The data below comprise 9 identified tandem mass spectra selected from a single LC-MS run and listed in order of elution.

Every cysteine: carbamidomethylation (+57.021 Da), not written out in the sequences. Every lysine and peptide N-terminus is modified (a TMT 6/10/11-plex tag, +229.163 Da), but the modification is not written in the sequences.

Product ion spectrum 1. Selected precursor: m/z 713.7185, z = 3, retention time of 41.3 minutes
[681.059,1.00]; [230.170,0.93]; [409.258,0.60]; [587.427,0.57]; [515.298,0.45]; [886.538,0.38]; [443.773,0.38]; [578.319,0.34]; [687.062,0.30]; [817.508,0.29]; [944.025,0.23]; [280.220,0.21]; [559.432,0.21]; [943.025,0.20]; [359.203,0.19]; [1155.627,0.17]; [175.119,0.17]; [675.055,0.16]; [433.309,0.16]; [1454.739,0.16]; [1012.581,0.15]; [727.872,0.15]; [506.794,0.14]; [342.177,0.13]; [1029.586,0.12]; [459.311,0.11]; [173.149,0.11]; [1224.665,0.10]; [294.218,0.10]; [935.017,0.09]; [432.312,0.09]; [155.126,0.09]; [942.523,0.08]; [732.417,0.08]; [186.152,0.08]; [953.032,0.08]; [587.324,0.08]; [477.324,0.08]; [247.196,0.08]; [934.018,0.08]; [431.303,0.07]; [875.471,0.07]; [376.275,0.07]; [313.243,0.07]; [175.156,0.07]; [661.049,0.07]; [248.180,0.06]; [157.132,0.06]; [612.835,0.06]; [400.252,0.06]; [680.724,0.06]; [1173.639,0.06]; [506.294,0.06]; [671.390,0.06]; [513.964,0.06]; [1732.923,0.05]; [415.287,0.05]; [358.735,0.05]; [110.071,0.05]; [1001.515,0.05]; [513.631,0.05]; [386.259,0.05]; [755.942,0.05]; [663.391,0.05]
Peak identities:
175.119 → y1 +R
359.203 → y3 +PS
358.735 → y4(2+) +K
817.508 → y5 +T
409.258 → y5(2+)
1029.586 → y7 +PD
515.298 → y7(2+)
587.427 → b1 +K
294.218 → b1(2+)
386.259 → b3(2+) +PS
886.538 → b4 +D
443.773 → b4(2+)
342.177 → y3-17
400.252 → y5-18(2+)
506.294 → y7-18(2+)
1155.627 → y9-98
578.319 → y9-98(2+)
1454.739 → y12-98
727.872 → y12-98(2+)
1012.581 → b6-98
506.794 → b6-98(2+)
1224.665 → b8-98
612.835 → b8-98(2+)
559.432 → a1
681.059 → precursor-98(3+)
459.311 → int(TK)
671.390 → int(PDTK)
230.170 → intact tag
Peptide call: KPSDGS(+79.97)PDTKPSR
How sure: 0.99
Alternative assignments: none
Source protein: Proline-rich protein PRCC (PRCC, Q92733)

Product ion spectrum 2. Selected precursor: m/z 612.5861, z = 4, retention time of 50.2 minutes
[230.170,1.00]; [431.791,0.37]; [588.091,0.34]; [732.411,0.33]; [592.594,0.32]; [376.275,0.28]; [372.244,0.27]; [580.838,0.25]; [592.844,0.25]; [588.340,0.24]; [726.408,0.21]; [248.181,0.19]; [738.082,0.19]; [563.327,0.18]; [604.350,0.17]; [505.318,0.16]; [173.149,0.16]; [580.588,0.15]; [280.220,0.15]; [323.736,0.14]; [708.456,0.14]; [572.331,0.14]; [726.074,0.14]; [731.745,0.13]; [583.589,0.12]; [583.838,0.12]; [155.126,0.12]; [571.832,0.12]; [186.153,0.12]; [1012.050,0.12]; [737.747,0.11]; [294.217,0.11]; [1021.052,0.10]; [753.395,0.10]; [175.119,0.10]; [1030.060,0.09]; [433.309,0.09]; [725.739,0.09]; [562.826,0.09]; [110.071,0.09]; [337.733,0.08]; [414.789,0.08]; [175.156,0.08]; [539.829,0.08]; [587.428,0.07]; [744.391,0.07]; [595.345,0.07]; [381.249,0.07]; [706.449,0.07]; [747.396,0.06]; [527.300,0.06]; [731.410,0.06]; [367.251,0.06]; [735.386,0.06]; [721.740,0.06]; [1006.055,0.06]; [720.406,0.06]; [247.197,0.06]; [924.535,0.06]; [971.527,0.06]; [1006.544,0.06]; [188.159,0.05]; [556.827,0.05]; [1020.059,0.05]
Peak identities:
376.275 → y1 +K
505.318 → y2 +E
431.791 → y3(2+) +K
539.829 → y5(2+) +TD
604.350 → y6(2+) +E
747.396 → y9(2+) +GND
587.428 → b1 +K
294.217 → b1(2+)
337.733 → b2(2+) +S
595.345 → y6-18(2+)
372.244 → b3-98(2+)
571.832 → b7-98(2+)
744.391 → b10-98(2+)
588.091 → precursor-98(4+)
230.170 → intact tag
572.331 → b7-98(2+)+i
588.340 → precursor-98(4+)+i
Peptide call: KSS(+79.97)LGNDETDKEK
How sure: 0.90
Alternative assignments: KS(+79.97)SLGNDETDKEK, probability 0.05
Source protein: Protein cordon-bleu (COBL, O75128)

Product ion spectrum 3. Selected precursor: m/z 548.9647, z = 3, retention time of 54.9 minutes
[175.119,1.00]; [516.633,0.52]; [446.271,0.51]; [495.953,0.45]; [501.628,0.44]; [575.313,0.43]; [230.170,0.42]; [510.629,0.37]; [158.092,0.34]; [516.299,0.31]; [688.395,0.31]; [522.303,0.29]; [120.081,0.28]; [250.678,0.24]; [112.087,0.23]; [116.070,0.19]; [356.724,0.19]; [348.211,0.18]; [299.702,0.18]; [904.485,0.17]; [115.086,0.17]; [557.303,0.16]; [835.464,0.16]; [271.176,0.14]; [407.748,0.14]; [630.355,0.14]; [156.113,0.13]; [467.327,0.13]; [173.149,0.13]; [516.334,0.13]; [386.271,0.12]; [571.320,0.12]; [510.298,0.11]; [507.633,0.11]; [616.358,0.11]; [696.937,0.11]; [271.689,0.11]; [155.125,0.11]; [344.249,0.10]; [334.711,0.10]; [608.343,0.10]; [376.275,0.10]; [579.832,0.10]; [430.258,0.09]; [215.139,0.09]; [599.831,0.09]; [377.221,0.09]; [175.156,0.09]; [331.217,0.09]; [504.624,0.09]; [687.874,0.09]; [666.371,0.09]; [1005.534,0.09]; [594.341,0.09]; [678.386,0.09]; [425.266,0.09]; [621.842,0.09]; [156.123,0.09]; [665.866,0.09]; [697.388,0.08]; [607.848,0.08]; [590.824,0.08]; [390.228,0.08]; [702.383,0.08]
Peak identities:
175.119 → y1 +R
446.271 → y4 +GTL
575.313 → y5 +E
688.395 → y6 +L
835.464 → y7 +F
386.271 → b1 +R
271.689 → b2(2+) +R
158.092 → y1-17
271.176 → y2-17
557.303 → y5-18
904.485 → y8-98
1005.534 → y9-98
356.724 → b4-98(2+)
430.258 → b5-98(2+)
579.832 → b8-98(2+)
630.355 → b9-98(2+)
516.299 → precursor-98(3+)
112.087 → imm R-17
120.081 → imm F
230.170 → intact tag
516.633 → precursor-98(3+)+i
Peptide call: RRTS(+79.97)FLEGTLR
How sure: 0.90
Alternative assignments: RRT(+79.97)SFLEGTLR, probability 0.10
Source protein: Unconventional myosin-X (MYO10, Q9HD67)

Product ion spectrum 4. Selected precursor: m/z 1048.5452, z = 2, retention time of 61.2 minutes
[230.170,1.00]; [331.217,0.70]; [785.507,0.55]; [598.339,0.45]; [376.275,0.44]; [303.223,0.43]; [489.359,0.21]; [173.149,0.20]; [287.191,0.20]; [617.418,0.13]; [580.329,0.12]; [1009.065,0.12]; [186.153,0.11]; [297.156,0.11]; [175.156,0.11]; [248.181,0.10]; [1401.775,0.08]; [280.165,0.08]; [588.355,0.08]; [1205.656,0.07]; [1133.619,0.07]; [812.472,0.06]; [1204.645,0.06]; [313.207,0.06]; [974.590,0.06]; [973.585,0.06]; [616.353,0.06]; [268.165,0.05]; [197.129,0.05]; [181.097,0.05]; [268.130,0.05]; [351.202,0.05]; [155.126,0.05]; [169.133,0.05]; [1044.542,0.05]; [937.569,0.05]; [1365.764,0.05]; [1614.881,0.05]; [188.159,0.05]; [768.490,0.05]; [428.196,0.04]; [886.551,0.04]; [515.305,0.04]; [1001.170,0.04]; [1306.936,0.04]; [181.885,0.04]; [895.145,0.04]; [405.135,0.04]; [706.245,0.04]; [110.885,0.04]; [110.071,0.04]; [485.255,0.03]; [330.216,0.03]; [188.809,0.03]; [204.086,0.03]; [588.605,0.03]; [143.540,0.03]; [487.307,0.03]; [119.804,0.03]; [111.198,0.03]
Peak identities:
376.275 → y1 +K
489.359 → y2 +L
617.418 → y3 +Q
785.507 → y5 +PA
886.551 → y6 +T
973.585 → y7 +S
1133.619 → y8 +C
1204.645 → y9 +A
331.217 → b1 +T
515.305 → b3 +PS
598.339 → b4-98
303.223 → a1
487.307 → a3
169.133 → int(PV-28)
197.129 → int(PV)
268.165 → int(PVA)
297.156 → int(PAQ)
428.196 → int(PVAC)
230.170 → intact tag
974.590 → y7+i
1205.656 → y9+i
Peptide call: TPST(+79.97)PVACSTPAQLK
How sure: 0.98
Alternative assignments: none
Source protein: ATPase family AAA domain-containing protein 2 (ATAD2, Q6PL18)

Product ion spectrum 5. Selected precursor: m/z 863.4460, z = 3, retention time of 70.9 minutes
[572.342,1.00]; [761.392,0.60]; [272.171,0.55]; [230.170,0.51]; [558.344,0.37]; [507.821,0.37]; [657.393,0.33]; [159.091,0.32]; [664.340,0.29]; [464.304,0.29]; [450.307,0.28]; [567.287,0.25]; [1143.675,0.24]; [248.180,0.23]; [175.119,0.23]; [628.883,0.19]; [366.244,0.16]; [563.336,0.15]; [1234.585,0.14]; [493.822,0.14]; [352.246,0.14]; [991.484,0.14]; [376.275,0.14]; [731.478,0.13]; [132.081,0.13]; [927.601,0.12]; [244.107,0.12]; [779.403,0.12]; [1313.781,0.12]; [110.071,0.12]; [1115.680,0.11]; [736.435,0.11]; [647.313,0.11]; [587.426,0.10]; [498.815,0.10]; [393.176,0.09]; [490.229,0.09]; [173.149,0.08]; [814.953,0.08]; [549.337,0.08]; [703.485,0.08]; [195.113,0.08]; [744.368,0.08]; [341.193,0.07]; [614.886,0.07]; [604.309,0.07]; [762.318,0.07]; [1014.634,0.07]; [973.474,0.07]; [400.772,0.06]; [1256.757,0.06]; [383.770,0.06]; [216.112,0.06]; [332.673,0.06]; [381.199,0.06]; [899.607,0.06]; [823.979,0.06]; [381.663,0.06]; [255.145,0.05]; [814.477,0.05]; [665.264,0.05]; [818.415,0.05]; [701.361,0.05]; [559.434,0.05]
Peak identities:
175.119 → y1 +R
272.171 → y2 +P
665.264 → y5 +PES(+79.97)
762.318 → y6 +P
381.663 → y6(2+)
587.426 → b1 +K
731.478 → b3 +GS
366.244 → b3(2+)
927.601 → b5 +PV
464.304 → b5(2+)
1014.634 → b6 +S
507.821 → b6(2+)
1143.675 → b7 +E
572.342 → b7(2+)
1256.757 → b8 +I
628.883 → b8(2+)
1313.781 → b9 +G
657.393 → b9(2+)
814.953 → b11(2+) +WE
255.145 → y2-17
341.193 → y3-98
567.287 → y5-98
664.340 → y6-98
332.673 → y6-98(2+)
761.392 → y7-98
381.199 → y7-98(2+)
991.484 → y9-98
1234.585 → y11-98
498.815 → b6-18(2+)
563.336 → b7-18(2+)
559.434 → a1
703.485 → a3
899.607 → a5
1115.680 → a7
195.113 → int(PP)
216.112 → int(GW-28)
244.107 → int(GW)
159.091 → imm W
230.170 → intact tag
Peptide call: KGSPVSEIGWETPPPES(+79.97)PR
How sure: 0.99
Alternative assignments: none
Source protein: Beta-1-syntrophin (SNTB1, Q13884)

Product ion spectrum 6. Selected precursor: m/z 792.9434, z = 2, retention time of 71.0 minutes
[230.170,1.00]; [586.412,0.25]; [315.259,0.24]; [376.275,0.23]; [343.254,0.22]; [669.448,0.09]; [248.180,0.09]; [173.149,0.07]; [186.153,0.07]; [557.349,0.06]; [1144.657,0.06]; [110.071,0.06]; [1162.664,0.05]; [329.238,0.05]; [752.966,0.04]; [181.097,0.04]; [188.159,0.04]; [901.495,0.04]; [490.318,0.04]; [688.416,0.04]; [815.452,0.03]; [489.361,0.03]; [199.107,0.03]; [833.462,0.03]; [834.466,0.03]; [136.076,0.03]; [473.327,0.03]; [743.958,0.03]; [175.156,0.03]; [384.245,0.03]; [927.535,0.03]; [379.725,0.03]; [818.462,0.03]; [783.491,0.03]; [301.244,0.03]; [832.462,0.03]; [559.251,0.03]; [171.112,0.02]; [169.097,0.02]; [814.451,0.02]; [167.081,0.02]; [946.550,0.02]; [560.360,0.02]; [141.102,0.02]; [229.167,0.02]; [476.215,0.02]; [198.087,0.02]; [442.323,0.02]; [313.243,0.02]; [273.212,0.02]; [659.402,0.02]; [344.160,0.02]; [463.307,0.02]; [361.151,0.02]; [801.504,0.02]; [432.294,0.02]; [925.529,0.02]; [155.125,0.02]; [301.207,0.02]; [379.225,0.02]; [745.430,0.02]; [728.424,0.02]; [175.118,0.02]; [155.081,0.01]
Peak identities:
376.275 → y1 +K
489.361 → y2 +L
586.412 → y3 +P
343.254 → b1 +I
818.462 → b5
669.448 → y4-98
783.491 → y5-98
946.550 → y6-98
1144.657 → y8-98
901.495 → b6-98
315.259 → a1
743.958 → precursor-98(2+)
476.215 → int(PTYN)
136.076 → imm Y
230.170 → intact tag
Peptide call: IPTYNT(+79.97)PLK
How sure: 0.99
Alternative assignments: none
Source protein: Kinesin-like protein KIF23 (KIF23, Q02241)

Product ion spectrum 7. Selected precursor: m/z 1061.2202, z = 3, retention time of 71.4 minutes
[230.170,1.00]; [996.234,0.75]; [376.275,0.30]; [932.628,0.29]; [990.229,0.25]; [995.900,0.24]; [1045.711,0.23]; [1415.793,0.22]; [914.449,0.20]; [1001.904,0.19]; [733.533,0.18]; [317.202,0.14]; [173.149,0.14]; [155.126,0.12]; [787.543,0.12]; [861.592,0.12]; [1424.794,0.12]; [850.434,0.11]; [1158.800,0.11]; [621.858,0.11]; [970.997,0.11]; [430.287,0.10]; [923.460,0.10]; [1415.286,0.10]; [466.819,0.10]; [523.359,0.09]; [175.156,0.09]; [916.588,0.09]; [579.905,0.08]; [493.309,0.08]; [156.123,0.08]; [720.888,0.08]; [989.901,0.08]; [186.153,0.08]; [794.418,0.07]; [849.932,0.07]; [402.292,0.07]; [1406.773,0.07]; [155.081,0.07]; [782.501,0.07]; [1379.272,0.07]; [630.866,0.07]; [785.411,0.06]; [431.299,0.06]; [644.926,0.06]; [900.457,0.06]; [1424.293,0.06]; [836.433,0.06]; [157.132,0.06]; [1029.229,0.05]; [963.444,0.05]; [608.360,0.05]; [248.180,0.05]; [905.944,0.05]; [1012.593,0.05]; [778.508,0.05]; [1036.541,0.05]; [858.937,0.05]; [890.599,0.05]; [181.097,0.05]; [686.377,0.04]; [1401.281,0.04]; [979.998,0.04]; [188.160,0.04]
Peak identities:
376.275 → y1 +K
733.533 → y2 +K
861.592 → y3 +Q
431.299 → y3(2+)
932.628 → y4 +A
466.819 → y4(2+)
1045.711 → y5 +L
523.359 → y5(2+)
1158.800 → y6 +I
579.905 → y6(2+)
317.202 → b1 +S
430.287 → b2 +L
787.543 → b3 +K
916.588 → b4 +E
493.309 → b5-98(2+)
621.858 → b7-98(2+)
686.377 → b8-98(2+)
963.444 → b12-98(2+)
402.292 → a2
230.170 → intact tag
Peptide call: SLKES(+79.97)EQES(+79.97)EEEILAQKK
How sure: 0.99
Alternative assignments: none
Source protein: HIRA-interacting protein 3 (HIRIP3, Q9BW71)

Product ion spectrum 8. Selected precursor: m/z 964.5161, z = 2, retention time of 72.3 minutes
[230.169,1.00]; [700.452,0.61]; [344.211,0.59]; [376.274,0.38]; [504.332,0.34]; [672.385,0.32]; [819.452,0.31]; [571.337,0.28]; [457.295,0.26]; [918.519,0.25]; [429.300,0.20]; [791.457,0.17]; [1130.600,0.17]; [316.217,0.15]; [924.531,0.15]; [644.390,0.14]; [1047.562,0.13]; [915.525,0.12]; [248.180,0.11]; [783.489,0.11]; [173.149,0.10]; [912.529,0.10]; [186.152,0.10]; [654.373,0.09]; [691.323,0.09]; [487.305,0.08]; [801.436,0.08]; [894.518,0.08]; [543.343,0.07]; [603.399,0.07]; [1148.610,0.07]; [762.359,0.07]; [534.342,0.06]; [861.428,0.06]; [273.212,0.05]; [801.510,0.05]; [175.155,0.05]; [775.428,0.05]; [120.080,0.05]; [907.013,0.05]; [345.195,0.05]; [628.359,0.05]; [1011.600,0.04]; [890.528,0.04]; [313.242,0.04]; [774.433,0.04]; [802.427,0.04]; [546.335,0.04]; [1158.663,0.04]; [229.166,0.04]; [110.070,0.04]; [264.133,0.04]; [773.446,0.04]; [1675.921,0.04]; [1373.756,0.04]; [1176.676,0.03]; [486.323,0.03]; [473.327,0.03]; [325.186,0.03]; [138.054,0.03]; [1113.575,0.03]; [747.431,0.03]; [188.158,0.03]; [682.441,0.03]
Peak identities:
376.274 → y1 +K
504.332 → y2 +Q
603.399 → y3 +V
700.452 → y4 +P
344.211 → b1 +N
457.295 → b2 +I
571.337 → b3 +N
672.385 → b4 +T
819.452 → b5 +F
918.519 → b6 +V
1047.562 → b7 +E
486.323 → y2-18
487.305 → y2-17
682.441 → y4-18
783.489 → y5-98
912.529 → y6-98
1011.600 → y7-98
1158.663 → y8-98
1373.756 → y10-98
654.373 → b4-18
801.436 → b5-18
802.427 → b5-17
1130.600 → b8-98
316.217 → a1
429.300 → a2
543.343 → a3
644.390 → a4
791.457 → a5
890.528 → a6
915.525 → precursor-98(2+)
325.186 → int(PVQ)
120.080 → imm F
230.169 → intact tag
Peptide call: NINTFVET(+79.97)PVQK
How sure: 0.99
Alternative assignments: none
Source protein: Proliferation marker protein Ki-67 (MKI67, P46013)

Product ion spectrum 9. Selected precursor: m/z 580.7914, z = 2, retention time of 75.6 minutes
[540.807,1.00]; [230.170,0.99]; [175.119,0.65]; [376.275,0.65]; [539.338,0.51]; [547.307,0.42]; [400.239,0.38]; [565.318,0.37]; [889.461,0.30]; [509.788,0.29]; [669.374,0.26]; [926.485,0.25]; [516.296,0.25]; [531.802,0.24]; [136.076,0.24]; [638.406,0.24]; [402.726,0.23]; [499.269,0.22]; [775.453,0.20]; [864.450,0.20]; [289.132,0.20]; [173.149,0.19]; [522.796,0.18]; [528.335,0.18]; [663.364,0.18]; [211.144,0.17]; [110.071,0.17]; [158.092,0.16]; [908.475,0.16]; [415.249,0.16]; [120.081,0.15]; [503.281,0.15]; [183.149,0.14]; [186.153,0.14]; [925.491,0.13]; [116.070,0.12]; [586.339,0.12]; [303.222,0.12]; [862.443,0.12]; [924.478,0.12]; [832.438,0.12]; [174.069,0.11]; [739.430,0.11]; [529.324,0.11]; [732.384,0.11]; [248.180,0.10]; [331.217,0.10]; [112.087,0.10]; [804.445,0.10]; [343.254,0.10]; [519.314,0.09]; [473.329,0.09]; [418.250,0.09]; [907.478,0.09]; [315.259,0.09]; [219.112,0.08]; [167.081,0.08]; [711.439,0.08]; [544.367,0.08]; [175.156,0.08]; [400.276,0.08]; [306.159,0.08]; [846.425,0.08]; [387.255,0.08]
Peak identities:
175.119 → y1 +R
306.159 → y2 +M
516.296 → y4 +PL
663.364 → y5 +F
331.217 → b1 +T
158.092 → y1-17
289.132 → y2-17
499.269 → y4-17
732.384 → y6-98
400.239 → b2-98
547.307 → b3-98
303.222 → a1
531.802 → precursor-98(2+)
112.087 → imm R-17
120.081 → imm F
230.170 → intact tag
Peptide call: TS(+79.97)FPLMR
How sure: 0.99
Alternative assignments: none
Source protein: SUN domain-containing ossification factor (SUCO, Q9UBS9)

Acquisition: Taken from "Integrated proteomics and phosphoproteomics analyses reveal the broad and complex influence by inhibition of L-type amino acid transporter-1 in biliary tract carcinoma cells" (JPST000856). Organism: Homo sapiens. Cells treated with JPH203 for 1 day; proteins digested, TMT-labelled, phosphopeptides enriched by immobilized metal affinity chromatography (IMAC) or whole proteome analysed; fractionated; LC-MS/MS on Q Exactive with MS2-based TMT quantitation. Experimental condition: strain: HuCCT1; material: biliary tract cancer cells; extract: IMAC phosphopeptide enrichment. Digestion protease: trypsin. Measured on Q Exactive.